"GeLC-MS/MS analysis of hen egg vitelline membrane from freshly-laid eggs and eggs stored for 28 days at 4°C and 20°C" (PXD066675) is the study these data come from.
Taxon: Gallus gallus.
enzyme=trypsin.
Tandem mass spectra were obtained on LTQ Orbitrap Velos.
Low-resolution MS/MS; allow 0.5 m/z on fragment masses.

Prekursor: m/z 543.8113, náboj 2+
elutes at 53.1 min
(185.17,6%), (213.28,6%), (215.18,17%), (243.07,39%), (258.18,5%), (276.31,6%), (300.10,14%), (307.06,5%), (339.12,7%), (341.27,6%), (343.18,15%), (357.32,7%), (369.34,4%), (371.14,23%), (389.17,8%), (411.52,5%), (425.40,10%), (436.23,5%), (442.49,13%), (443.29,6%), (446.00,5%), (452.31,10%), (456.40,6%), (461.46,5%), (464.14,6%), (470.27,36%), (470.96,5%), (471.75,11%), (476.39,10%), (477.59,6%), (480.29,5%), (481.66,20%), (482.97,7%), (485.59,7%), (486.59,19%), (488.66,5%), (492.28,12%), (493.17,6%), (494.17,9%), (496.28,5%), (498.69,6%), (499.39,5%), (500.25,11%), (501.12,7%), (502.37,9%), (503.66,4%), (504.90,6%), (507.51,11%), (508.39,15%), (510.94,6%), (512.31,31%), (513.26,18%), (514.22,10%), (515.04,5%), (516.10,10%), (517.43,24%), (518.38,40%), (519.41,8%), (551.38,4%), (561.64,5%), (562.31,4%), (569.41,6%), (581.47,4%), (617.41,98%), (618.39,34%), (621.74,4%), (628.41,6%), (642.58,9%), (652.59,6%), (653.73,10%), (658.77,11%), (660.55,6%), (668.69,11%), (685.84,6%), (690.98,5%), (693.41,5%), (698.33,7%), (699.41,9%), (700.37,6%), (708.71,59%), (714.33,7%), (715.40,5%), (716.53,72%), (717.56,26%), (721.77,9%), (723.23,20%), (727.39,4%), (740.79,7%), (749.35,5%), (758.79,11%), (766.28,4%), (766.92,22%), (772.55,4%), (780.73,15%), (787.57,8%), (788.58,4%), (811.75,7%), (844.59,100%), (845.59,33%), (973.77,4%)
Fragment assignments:
* 276.31 = y2+
* 389.17 = y3+
* 518.38 = y4+
* 617.41 = y5+
* 716.53 = y6+
* 787.57 = y7+
* 844.59 = y8+
* 243.07 = b2+
* 300.10 = b3+
* 371.14 = b4+
* 470.27 = b5+
* 569.41 = b6+
* 258.18 = y2-H2O+
* 500.25 = y4-H2O+
* 699.41 = y6-NH3+
* 452.31 = b5-H2O+
* 551.38 = b6-H2O+
* 215.18 = a2+
* 343.18 = a4+
* 519.41 = y4+ isotope
* 618.39 = y5+ isotope
* 717.56 = y6+ isotope
* 788.58 = y7+ isotope
* 845.59 = y8+ isotope
Putative peptide: LEGAVVELTR
Conf.: firm
Other possibilities: none close
PTMs: none
Calculated monoisotopic mass: 1085.6081 Da
Mass error: -0.0 ppm
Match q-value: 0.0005
From protein: VWFD domain-containing protein (MUC5ACL, A0A8V0ZTK4)
Protein positions: 89-98
Neutral mass: 1085.608 Da